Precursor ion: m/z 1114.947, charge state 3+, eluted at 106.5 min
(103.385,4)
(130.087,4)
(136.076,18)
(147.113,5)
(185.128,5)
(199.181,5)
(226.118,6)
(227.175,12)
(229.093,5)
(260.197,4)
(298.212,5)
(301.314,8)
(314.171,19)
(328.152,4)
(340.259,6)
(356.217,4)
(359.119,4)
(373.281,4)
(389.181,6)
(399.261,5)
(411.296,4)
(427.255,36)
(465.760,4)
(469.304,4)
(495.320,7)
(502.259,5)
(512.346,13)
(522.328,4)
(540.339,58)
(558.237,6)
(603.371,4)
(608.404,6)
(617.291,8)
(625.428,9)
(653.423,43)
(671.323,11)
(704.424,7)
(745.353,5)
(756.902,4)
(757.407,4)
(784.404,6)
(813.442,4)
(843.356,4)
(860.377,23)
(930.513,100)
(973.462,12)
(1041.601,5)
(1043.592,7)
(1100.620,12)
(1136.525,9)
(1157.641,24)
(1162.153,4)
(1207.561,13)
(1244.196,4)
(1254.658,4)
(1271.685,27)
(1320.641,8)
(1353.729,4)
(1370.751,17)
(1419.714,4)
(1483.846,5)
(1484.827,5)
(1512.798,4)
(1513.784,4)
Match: ILAELLPQYLDQDLYAIVNGGIPETTELLK
Probability correct: 90%
PTMs: none
Theoretical neutral mass: 3341.8010 Da
Explained intensity: 78%
Bond coverage: 19 of 29
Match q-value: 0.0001
Measured neutral mass: 3341.819 Da
Annotation: y1-NH3 at 130.087 | imm Y at 136.076 | y1 at 147.113 | LA internal at 185.128 | a2 at 199.181 | PQ internal at 226.118 | b2 at 227.175 | NGG internal at 229.093 | y2 at 260.197 | b3 at 298.212 | LAE internal at 314.171 | PET internal at 328.152 | ELL internal at 356.217 | DQD internal at 359.119 | y3 at 373.281 | PQY internal at 389.181 | a4 at 399.261 | b4 at 427.255 | y8++ at 465.760 | a5 at 512.346 | b5-H2O at 522.328 | b5 at 540.339 | PETTE internal at 558.237 | y5 at 603.371 | PQYLD internal at 617.291 | a6 at 625.428 | b6 at 653.423 | PETTEL internal at 671.323 | y6 at 704.424 | PQYLDQ internal at 745.353 | y8 at 930.513 | b9 at 1041.601 | y9 at 1043.592 | y10 at 1100.620 | y11 at 1157.641 | y12-NH3 at 1254.658 | y12 at 1271.685 | y13-NH3 at 1353.729 | y13 at 1370.751 | y14 at 1483.846 | b13 at 1512.798

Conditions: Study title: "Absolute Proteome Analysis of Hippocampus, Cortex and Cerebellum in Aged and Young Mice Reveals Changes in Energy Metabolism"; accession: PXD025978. Species sampled: Mus musculus. Sample conditions: strain: C57BL/10J; extract: SDS lysate, MED FASP LysC and trypsin digest. Digestion: trypsin. Acquisition details: instrument Q Exactive HF, fragmentation HCD.